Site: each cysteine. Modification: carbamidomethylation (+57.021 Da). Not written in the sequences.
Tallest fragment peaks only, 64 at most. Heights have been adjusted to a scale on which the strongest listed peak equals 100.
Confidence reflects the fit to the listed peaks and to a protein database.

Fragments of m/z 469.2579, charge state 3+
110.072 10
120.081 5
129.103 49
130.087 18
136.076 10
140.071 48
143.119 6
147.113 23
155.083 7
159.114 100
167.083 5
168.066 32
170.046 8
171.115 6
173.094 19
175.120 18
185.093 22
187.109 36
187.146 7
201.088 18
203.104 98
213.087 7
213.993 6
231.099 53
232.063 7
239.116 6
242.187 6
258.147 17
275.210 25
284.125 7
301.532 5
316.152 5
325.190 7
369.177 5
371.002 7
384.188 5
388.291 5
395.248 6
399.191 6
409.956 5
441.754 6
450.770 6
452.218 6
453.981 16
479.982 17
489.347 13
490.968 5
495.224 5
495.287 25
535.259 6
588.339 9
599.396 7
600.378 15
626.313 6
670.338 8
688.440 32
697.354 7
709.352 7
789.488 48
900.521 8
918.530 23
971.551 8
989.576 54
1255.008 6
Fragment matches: 147.11: y1 +K, 275.21: y2 +K, 388.29: y3 +I, 489.35: y4 +T, 688.44: y6 +AQ, 789.49: y7 +T, 395.25: y7^2+, 918.53: y8 +E, 989.58: y9 +A, 495.29: y9^2+, 588.34: y11^2+ +SV, 231.10: b2 +TE, 129.10: y1-18, 130.09: y1-17, 599.40: y5-18, 600.38: y5-17, 900.52: y8-18, 971.55: y9-18, 213.09: b2-18, 399.19: b4-18, 203.10: a2, 143.12: VA-28 internal, 155.08: TA-18 internal, 159.11: SV-28 internal, 171.12: VA internal, 173.09: TA internal, 187.11: SV internal, 201.09: AE internal, 242.19: IK internal, 258.15: SVA internal, 316.15: ESV internal
Ranking:
1) TESVAETAQTIKK | secure, 99%
Chemical formula: C59H104N16O23
Calculated monoisotopic mass: 1404.7460 Da
Mass error: +4.2 ppm
Share of listed intensity explained: 70%
Backbone bonds with an ion: 9 of 12
Protein match: Synapse-associated protein 1 (SYAP1, Q96A49)
Position in protein: 73-85
Measured neutral mass: 1404.752 Da

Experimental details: The sample was prepared from Homo sapiens. The method of fragmentation was HCD.